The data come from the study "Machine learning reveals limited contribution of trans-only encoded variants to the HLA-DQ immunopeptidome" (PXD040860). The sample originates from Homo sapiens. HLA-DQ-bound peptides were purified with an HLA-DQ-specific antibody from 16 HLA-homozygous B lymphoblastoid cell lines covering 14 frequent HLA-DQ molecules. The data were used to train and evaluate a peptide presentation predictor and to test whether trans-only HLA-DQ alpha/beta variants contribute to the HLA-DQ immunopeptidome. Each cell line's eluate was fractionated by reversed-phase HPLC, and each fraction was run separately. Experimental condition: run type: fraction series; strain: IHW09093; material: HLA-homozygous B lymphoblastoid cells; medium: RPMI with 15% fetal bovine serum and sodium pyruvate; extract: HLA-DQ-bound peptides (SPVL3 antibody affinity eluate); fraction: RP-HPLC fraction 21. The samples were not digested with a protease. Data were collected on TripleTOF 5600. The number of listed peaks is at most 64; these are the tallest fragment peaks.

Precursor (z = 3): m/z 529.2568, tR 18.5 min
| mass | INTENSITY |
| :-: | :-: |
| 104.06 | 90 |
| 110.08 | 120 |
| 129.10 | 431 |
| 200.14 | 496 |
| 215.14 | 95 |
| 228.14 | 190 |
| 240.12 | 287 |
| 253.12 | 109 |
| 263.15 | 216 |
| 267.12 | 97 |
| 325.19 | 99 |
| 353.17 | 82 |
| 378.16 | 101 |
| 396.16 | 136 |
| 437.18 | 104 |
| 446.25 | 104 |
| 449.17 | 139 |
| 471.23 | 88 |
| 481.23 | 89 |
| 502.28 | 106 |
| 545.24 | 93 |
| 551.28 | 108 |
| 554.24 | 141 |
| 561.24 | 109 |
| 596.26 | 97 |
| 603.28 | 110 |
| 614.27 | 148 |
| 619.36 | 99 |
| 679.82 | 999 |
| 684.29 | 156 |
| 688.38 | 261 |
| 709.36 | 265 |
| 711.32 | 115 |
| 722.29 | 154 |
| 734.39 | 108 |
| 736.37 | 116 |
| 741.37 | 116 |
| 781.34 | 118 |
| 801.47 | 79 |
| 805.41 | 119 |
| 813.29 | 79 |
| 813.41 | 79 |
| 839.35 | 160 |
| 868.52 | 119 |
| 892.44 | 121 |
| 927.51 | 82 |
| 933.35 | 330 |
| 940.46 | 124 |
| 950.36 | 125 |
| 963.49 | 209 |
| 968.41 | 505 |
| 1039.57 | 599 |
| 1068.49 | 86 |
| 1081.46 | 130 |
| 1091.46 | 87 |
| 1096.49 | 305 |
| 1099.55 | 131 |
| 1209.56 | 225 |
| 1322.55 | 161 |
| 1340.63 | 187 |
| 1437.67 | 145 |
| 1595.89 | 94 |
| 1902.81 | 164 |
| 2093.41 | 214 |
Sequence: NIEEHASADVEKMI
Confidence: 99%
Next best: none
Modified residues: none
Calculated mass: 1584.7454 Da
Backbone bonds with an ion: 8 of 13
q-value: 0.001
Protein: Ras-related protein Rab-8A (RAB8A, P61006)
Taxon: Homo sapiens
Observed mass: 1584.749 Da
Residues whose order the peaks leave open: E3-H5, V10-K12, M13-I14
Peak identities:
mz,ion
200.14,a(2)
228.14,b(2)
263.15,y(2)
396.16,internal EEH
502.28,y(4)-H2O
619.36,y(5)
679.82,y(12)²⁺
734.39,y(6)
736.37,y(13)²⁺
781.34,b(7)
805.41,y(7)
892.44,y(8)
963.49,y(9)
1340.63,y(12)-H2O
1437.67,b(13)-NH3